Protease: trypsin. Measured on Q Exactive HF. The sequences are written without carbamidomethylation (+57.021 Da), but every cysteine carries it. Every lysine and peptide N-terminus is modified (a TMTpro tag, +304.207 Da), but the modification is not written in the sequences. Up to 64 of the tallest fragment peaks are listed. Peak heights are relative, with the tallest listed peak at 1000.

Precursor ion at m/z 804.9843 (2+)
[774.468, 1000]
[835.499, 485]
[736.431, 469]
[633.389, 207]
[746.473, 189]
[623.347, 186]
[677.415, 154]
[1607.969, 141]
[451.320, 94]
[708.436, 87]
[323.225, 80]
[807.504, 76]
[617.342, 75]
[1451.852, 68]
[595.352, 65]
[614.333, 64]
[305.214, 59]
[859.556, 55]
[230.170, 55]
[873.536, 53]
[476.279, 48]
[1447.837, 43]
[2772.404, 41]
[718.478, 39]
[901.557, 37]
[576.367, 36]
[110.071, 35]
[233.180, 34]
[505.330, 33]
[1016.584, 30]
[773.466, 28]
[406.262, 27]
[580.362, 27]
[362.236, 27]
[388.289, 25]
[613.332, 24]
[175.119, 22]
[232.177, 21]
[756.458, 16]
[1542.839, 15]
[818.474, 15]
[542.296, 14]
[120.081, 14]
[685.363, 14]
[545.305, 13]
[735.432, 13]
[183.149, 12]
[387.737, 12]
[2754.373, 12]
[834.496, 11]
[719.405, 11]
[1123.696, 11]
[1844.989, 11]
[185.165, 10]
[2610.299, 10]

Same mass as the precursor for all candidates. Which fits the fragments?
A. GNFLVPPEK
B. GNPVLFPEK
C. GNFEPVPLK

Answer: A (GNFLVPPEK). Matches among the b and y ions: 11 for A, 5 for B and 4 for C.

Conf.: 99%
Identified fragments:
y1+ +K 451.32
y2+ +E 580.36
y3+ +P 677.42
y4+ +P 774.47
y4++ 387.74
y5+ +V 873.54
b1+ +G 362.24
b2+ +N 476.28
b3+ +F 623.35
b4+ +L 736.43
b5+ +V 835.50
y4-H2O+ 756.46
b4-NH3+ 719.41
b5-NH3+ 818.47
a3+ 595.35
a4+ 708.44
a5+ 807.50
Imm-F 120.08
tag ion 305.21